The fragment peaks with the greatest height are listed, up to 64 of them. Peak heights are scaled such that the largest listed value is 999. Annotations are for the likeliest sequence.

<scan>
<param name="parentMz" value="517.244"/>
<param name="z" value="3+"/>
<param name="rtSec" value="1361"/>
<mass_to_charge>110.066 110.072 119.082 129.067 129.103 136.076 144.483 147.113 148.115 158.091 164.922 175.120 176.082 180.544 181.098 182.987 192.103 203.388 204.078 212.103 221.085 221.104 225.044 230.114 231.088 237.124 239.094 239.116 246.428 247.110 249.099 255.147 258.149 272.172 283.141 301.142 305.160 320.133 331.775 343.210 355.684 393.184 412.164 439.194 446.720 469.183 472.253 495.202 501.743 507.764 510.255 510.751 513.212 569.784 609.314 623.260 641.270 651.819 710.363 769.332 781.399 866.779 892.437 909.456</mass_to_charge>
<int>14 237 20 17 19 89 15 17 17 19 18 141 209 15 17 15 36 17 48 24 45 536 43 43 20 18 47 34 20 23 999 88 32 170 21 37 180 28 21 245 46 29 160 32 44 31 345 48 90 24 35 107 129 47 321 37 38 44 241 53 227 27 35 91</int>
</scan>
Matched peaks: y1 +R (175.120); y2 +P (272.172); y3 +A (343.210); y4 +E (472.253); y5 +H (609.314); y5++ (305.160); y6 +T (710.363); y6++ (355.684); y7 +A (781.399); y8 +Q (909.456); y10++ +TQ (569.784); b2 +[-17.0265]-QH (249.099); b3 +Y (412.164); b4 +T (513.212); b5 +Q (641.270); b6 +Q (769.332); y1-NH3 (158.091); y2-NH3 (255.147); y8-NH3 (892.437); y8-NH3++ (446.720); y9-H2O++ (510.255); y9-NH3++ (510.751); b2-H2O (231.088); b4-H2O (495.202); b5-H2O (623.260); a2 (221.104); internal-TQ-H2O (212.103); internal-TQ (230.114); internal-TH (239.116); internal-ATHE (439.194); imm(H) (110.072); imm(Y) (136.076)
Best match: [-17.0265]-QHYTQQATHEAPR 99%
Chemical formula: C66H96N22O22
Calculated monoisotopic mass: 1548.7070 Da
Precursor neutral mass: 1548.710 Da

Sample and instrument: Species: Homo sapiens. Ions fragmented via HCD.